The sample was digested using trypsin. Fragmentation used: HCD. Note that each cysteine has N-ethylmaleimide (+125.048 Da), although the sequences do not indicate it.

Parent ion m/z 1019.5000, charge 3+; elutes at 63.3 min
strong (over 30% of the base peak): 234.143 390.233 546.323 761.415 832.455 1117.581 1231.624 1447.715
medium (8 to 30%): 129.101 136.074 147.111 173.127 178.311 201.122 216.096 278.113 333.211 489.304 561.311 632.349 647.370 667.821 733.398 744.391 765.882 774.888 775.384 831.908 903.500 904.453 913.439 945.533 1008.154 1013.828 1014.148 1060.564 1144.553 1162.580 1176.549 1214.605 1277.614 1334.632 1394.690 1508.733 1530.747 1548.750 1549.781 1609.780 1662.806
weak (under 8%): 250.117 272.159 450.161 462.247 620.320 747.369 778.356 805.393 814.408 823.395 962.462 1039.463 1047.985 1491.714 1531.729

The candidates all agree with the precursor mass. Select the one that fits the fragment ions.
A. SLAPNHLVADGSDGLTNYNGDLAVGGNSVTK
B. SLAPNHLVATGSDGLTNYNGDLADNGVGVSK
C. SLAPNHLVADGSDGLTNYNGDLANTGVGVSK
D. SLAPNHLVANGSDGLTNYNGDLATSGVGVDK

Option C: SLAPNHLVADGSDGLTNYNGDLANTGVGVSK.

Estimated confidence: confident, 99%
Assigned peaks:
129.101 → y1-H2O
136.074 → Imm-Y
147.111 → y1
173.127 → a2
201.122 → b2
216.096 → internal TN
234.143 → y2
250.117 → internal NY-CO
272.159 → b3
278.113 → internal NY
333.211 → y3
390.233 → y4
450.161 → internal YNGD
462.247 → internal PNHL
489.304 → y5
546.323 → y6
561.311 → internal PNHLV
620.320 → b6
632.349 → internal PNHLVA
647.370 → y7
667.821 → b14^2+
733.398 → b7
744.391 → y8-NH3
761.415 → y8
765.882 → b16-H2O^2+
774.888 → b16^2+
775.384 → b16^2+ 13C
805.393 → y16^2+
823.395 → b17-NH3^2+
831.908 → b17^2+
832.455 → b8
903.500 → b9
913.439 → b18^2+
945.533 → y10
1013.828 → parent-NH3^3+
1047.985 → b21-NH3^2+
1060.564 → y11
1117.581 → y12
1162.580 → b12
1214.605 → y13-NH3
1231.624 → y13
1277.614 → b13
1334.632 → b14
1394.690 → y14
1447.715 → b15
1491.714 → y15-NH3
1508.733 → y15
1530.747 → b16-H2O
1531.729 → b16-NH3
1548.750 → b16
1609.780 → y16
1662.806 → b17